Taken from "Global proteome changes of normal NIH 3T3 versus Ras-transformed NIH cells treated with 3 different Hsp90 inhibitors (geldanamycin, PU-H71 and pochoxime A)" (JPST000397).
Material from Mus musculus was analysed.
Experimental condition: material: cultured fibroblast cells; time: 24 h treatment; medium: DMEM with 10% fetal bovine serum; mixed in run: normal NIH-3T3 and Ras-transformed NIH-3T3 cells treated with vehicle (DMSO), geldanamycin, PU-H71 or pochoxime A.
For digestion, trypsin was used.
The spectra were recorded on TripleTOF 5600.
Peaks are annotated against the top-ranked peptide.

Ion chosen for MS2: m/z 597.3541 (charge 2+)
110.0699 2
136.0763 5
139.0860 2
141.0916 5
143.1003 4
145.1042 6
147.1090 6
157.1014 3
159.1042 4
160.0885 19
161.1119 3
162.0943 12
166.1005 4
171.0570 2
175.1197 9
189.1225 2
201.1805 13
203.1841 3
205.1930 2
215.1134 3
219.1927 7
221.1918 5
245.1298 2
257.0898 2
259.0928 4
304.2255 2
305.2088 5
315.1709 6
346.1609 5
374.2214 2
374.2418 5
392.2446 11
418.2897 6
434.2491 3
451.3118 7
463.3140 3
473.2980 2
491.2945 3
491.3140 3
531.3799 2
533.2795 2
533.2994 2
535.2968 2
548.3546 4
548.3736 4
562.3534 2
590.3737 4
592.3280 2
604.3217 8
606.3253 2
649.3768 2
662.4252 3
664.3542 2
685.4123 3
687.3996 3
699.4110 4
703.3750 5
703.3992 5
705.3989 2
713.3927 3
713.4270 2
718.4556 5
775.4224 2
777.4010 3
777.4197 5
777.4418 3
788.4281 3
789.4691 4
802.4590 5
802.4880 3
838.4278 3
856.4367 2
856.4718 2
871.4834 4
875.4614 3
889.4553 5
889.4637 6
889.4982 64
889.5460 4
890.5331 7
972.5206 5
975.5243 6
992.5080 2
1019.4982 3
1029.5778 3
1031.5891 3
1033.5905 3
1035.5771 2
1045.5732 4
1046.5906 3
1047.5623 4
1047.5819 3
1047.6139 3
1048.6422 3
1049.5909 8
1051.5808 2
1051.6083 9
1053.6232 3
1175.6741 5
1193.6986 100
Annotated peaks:
y1 175.1197
y5 533.2795
y6 604.3217
y7 703.3992
y8 802.4590
b1 392.2446
b2 491.3140
b3 590.3737
y2-NH3 215.1134
y3-NH3 346.1609
b2-H2O 473.2980
a2 463.3140
precursor 1193.6986
Proposed sequence: [iTRAQ8plex]-SVVAGLMGR (fairly high, 90%)
Formula: C44[13C]7H92N15[15N]O14S
Explained intensity: 28%
Backbone bonds with an ion: 5 of 8
Protein match: Dystonin (Dst, Q91ZU6)
Position in protein: 861-869
Stretches of unproven order: G5-G8